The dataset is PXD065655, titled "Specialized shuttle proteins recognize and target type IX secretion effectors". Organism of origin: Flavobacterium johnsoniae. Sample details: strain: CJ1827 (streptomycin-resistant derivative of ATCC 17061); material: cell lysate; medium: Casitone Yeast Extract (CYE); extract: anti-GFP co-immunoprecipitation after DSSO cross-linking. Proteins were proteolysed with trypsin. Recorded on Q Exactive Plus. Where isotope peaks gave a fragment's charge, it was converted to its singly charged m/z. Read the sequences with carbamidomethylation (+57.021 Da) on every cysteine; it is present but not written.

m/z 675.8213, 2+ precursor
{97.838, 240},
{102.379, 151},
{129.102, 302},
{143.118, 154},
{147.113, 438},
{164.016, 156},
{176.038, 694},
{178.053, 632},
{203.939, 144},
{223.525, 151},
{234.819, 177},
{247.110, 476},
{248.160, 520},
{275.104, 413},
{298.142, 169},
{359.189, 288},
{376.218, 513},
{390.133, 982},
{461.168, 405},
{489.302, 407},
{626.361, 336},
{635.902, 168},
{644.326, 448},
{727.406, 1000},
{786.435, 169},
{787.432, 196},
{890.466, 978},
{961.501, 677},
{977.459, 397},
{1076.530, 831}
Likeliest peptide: [Formyl]-M[Oxidation]VDAYTHIQTK (high)
Mods: formylation on the N-terminus and oxidation on M1 | Elemental formula: C58H91N15O20S | Mass error: -0.4 ppm | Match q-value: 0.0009 | Order not shown by the fragments: none
Fragment assignments:
| m/z | ion |
|---|---|
| 147.113 | y1 |
| 248.160 | y2 |
| 376.218 | y3 |
| 489.302 | y4 |
| 626.361 | y5 |
| 727.406 | y6 |
| 890.466 | y7 |
| 961.501 | y8 |
| 1076.530 | y9 |
| 176.038 | b1 |
| 275.104 | b2 |
| 390.133 | b3 |
| 461.168 | b4 |
| 129.102 | y1-H2O |
| 359.189 | y3-NH3 |
| 247.110 | a2 |